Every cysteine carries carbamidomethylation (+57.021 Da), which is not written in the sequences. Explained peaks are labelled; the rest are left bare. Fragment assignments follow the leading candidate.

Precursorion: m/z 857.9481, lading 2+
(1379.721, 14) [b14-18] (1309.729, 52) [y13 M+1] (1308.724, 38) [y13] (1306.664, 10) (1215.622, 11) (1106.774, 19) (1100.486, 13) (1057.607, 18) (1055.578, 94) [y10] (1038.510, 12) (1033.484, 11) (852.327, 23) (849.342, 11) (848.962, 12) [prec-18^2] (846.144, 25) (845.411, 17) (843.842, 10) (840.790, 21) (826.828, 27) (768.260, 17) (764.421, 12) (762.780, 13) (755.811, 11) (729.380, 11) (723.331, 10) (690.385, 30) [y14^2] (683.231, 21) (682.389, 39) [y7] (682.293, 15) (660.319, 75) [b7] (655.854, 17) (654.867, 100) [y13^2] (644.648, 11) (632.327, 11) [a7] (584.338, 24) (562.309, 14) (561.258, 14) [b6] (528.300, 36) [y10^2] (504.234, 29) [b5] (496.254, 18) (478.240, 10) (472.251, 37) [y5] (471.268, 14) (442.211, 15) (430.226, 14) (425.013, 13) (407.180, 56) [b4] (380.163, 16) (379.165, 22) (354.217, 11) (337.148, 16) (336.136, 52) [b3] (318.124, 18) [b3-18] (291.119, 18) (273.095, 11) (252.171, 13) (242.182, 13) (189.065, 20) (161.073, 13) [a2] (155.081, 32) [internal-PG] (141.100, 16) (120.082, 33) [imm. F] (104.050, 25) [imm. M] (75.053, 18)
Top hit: GMFAPGVPLYPLPGNGK (prob. 0.90)
Calculated mass: 1713.8912 Da; Precursor mass error: -5.6 ppm; Cleavages seen: 7 of 16; Neutral mass: 1713.882 Da

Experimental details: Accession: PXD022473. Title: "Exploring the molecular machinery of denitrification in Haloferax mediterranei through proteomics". Species sampled: Haloferax mediterranei ATCC 33500. Sample conditions: strain: R-4 (ATCC 33500); material: membrane fraction (detergent micelles); genotype: wild type; treatment: anaerobic with 50 mM nitrate (denitrifying); time: 6 days anaerobic incubation; medium: 20% salt water with 0.5% yeast extract; extract: Triton X-100 solubilised membrane proteins; method: reversed-phase peptide LC, positive ESI QTOF, Auto MS/MS. Digestion was done with trypsin. Ion dissociation was performed by CID.